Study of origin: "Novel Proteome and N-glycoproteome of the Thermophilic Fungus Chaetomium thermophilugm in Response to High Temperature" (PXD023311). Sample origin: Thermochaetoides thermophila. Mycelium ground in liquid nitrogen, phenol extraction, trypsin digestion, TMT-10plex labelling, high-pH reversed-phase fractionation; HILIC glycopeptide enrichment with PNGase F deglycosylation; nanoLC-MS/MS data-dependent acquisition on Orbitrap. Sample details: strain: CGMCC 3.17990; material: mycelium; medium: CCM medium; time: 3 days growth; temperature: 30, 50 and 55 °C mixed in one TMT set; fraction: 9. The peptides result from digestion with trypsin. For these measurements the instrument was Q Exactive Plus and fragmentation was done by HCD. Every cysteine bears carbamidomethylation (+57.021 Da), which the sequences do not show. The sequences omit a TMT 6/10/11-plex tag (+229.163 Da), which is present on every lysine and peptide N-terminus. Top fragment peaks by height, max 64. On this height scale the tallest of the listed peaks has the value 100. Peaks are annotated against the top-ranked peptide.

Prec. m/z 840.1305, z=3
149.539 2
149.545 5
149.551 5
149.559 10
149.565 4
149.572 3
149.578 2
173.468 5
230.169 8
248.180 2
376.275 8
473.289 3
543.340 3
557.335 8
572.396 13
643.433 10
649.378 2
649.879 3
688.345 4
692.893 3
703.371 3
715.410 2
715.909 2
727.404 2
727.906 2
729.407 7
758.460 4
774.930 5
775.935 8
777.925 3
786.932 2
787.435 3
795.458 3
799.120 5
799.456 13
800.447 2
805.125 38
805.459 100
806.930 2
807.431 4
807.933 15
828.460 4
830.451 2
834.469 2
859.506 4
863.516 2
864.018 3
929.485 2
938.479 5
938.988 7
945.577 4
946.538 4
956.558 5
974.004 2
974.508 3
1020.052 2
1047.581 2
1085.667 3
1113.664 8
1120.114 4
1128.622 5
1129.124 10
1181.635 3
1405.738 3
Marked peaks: 376.275 = y(1) +K, 572.396 = y(3) +PV, 643.433 = y(4) +A, 758.460 = y(5) +D, 859.506 = y(6) +T, 946.538 = y(7) +S, 1047.581 = y(8) +T, 1405.738 = y(12), 703.371 = y(12)++, 945.577 = b(5), 473.289 = b(5)++, 1113.664 = b(7) +PA, 557.335 = b(7)++, 649.378 = b(9)++ +PS, 692.893 = b(10)++ +S, 786.932 = b(12)++ +ST, 830.451 = b(13)++ +S, 938.479 = b(15)++ +TD, 974.004 = b(16)++ +A, 727.404 = b(11)-H2O++, 777.925 = b(12)-H2O++, 929.485 = b(15)-H2O++, 1085.667 = a(7), 230.169 = tag ion, 649.879 = b(9)++ isotope, 727.906 = b(11)-H2O++ isotope, 787.435 = b(12)++ isotope, 938.988 = b(15)++ isotope, 974.508 = b(16)++ isotope
Call: KSPSSPAPSSSTSTDAPVK [90%]
Modifications: only the fixed ones; Precursor mass error: -7.9 ppm; Backbone bonds with an ion: 11 of 18; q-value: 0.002; Species: Chaetomium thermophilum; Cleavage: one end was not made by the enzyme